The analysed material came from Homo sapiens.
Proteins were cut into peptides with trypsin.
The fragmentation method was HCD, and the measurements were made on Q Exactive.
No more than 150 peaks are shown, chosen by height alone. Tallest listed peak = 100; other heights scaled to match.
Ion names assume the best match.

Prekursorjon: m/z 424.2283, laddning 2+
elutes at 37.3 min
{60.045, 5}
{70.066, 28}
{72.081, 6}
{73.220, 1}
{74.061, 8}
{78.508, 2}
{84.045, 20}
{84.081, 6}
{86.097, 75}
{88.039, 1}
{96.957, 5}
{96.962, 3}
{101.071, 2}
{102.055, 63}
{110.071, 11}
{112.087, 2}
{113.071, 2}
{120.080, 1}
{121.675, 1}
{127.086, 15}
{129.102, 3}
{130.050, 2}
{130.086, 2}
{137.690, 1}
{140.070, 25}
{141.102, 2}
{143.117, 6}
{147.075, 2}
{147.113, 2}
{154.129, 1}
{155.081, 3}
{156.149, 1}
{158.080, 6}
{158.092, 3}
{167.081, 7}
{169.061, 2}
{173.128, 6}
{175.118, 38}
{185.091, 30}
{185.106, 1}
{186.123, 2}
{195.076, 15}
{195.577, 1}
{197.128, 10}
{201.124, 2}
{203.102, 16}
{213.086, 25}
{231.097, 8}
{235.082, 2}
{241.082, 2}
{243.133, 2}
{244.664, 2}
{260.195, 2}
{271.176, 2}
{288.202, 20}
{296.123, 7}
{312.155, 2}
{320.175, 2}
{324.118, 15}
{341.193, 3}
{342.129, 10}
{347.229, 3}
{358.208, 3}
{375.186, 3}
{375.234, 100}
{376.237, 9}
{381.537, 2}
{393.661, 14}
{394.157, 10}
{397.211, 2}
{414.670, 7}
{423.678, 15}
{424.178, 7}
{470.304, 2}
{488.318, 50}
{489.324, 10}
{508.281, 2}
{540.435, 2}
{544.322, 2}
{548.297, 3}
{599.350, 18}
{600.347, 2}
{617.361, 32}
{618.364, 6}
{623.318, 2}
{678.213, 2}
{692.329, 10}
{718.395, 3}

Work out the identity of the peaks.
y1 +R = 175.118, y2 +L = 288.202, y3 +S = 375.234, y4 +L = 488.318, y4^2 = 244.664, y5 +E = 617.361, b2 +ET = 231.097, y1-NH3 = 158.092, y2-NH3 = 271.176, y3-NH3 = 358.208, y4-H2O = 470.304, y5-H2O = 599.350, b2-H2O = 213.086, b3-H2O = 342.129, a1 = 102.055, a2 = 203.102, int(LS-CO) = 173.128, int(LS) = 201.124, int(EL) = 243.133, immonium S = 60.045, immonium T = 74.061, immonium E-H2O = 84.045, immonium L/I = 86.097, immonium R-NH3 = 112.087, y3+i = 376.237, y4+i = 489.324, y5+i = 618.364

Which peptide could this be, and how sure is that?
ETELSLR
Confidence: firm

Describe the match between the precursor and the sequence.
Since the calculated m/z is 424.2296, the error works out to -3.1 ppm.

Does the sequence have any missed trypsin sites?
None present.

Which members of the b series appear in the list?
b2.

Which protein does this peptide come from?
Zinc finger protein 512 (ZNF512, Q96ME7), residues 516 to 522 (other genes whose proteins hold it: 2).